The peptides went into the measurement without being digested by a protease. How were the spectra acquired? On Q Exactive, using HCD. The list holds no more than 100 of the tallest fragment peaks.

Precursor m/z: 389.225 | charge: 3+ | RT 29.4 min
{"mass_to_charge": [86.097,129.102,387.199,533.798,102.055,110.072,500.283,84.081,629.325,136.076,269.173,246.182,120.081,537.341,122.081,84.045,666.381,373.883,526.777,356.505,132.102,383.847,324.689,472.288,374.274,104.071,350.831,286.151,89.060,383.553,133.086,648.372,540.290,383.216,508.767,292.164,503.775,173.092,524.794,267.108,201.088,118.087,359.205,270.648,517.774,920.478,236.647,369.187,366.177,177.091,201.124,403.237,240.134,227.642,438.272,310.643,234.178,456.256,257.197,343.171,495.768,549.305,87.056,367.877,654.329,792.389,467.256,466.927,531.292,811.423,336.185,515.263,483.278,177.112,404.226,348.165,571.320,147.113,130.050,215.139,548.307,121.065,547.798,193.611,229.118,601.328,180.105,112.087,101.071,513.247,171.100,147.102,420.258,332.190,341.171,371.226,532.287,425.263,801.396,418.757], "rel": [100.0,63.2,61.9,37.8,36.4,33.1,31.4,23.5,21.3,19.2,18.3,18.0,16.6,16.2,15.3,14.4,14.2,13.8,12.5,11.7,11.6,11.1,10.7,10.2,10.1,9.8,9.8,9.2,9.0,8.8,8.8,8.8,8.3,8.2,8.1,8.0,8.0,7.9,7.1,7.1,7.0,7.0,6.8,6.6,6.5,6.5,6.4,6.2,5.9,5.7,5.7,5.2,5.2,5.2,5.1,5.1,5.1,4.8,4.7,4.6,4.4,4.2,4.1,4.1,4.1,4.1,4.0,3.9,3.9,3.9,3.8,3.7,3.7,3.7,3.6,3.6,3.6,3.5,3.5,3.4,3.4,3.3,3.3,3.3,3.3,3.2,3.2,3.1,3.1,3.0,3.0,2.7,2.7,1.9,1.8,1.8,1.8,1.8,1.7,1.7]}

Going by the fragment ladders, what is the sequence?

The precursor appears at m/z 389.225 with charge 3+; its neutral mass is 1164.653 Da.

y series | from C-terminus | start H2O + H+ (19.018):
y1 118.087: +99.069 = V
y2 246.182: +128.095 = K
y3 374.274: +128.092 = K
y4 537.341: +163.067 = Y
y5 666.381: +129.040 = E
The whole peptide (MH+) lies 499.28 above the last y ion, matching a gap (residues unknown)

b series, read from the N-terminus, beginning at a proton (1.007):
b2 286.151: +285.144 = possibly E + R, or V + W (order not shown)
b3 387.199: +101.048 = T
b4 500.283: +113.084 = L/I
b5 629.325: +129.042 = E
b6 792.389: +163.064 = Y
b7 920.478: +128.089 = K
Taking water and the last b ion from MH+ leaves 227.17 = possibly K + V (order not shown)

These steps get as far as [gap 285.144]TLEYKKV, leaving the gaps open. Any L could be I.

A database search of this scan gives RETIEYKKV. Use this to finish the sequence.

RE accounts for the 285.144 gap (calc. 285.144).
Peptide mass: 1164.650 Da (calculated).

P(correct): 99%
Peak identities: 84.045 -> E-H2O immonium | 84.081 -> K-NH3 immonium | 86.097 -> L/I immonium | 102.055 -> E immonium | 112.087 -> R-NH3 immonium | 118.087 -> y1 | 136.076 -> Y immonium | 246.182 -> y2 | 269.173 -> y4^2 | 286.151 -> b2 | 324.689 -> y5-H2O^2 | 359.205 -> a3 | 369.187 -> b3-H2O | 374.274 -> y3 | 383.216 -> prec-H2O^3 | 383.553 -> prec-NH3^3 | 387.199 -> b3 | 420.258 -> int. YKK | 472.288 -> a4 | 500.283 -> b4 | 524.794 -> b8^2 | 537.341 -> y4 | 549.305 -> int. EYKK | 601.328 -> a5 | 629.325 -> b5 | 648.372 -> y5-H2O | 666.381 -> y5 | 792.389 -> b6 | 920.478 -> b7